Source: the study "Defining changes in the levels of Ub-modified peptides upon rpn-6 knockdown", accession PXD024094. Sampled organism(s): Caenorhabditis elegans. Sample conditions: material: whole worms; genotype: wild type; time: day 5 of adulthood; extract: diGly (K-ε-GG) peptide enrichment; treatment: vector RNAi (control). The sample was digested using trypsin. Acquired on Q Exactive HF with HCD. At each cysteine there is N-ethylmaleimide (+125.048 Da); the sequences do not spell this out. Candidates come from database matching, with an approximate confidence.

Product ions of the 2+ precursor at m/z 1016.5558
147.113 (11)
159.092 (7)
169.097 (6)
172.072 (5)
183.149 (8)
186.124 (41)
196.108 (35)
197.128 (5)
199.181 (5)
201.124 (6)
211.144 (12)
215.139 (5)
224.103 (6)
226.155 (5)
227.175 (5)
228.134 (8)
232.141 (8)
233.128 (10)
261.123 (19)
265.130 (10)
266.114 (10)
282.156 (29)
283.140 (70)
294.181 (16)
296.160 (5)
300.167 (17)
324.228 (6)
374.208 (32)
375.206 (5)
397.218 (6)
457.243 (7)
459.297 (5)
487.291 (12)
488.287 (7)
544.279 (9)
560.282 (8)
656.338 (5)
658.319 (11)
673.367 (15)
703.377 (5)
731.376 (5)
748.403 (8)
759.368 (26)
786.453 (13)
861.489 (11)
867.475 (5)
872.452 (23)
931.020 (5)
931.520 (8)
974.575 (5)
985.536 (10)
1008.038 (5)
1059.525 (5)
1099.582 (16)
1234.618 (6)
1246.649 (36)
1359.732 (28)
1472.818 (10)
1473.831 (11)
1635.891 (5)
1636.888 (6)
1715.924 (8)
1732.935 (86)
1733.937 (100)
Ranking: {"NGKPYLIFNIITNSYFK": "90%"}
PTMs: none
Molecular formula: C98H146N22O25
Theoretical neutral mass: 2031.0829 Da
Error: +6.9 ppm
Cleavages seen: 15 of 16
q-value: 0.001
Species: Caenorhabditis elegans
Observed mass: 2031.097 Da
Order not shown by the fragments: N1-G2
Ion assignments: 147.113 is y1; 172.072 is b2; 186.124 is GK internal; 197.128 is IT-H2O internal; 199.181 is LI-CO internal; 215.139 is IT internal; 226.155 is KP internal; 227.175 is LI internal; 228.134 is NI internal; 233.128 is PY-CO internal; 261.123 is PY internal; 282.156 is b3-H2O; 283.140 is b3-NH3; 294.181 is y2; 300.167 is b3; 374.208 is PYL internal; 375.206 is IFN internal; 397.218 is b4; 457.243 is y3; 487.291 is PYLI internal; 488.287 is LIFN internal; 544.279 is y4; 560.282 is b5; 656.338 is b6-NH3; 658.319 is y5; 673.367 is b6; 748.403 is PYLIFN internal; 759.368 is y6; 786.453 is b7; 872.452 is y7; 931.020 is y15(2+); 931.520 is y15(2+) iso1; 985.536 is y8; 1008.038 is parent-NH3(2+); 1099.582 is y9; 1246.649 is y10; 1359.732 is y11; 1472.818 is y12; 1473.831 is y12 iso1; 1635.891 is y13; 1636.888 is y13 iso1; 1732.935 is y14; 1733.937 is y14 iso1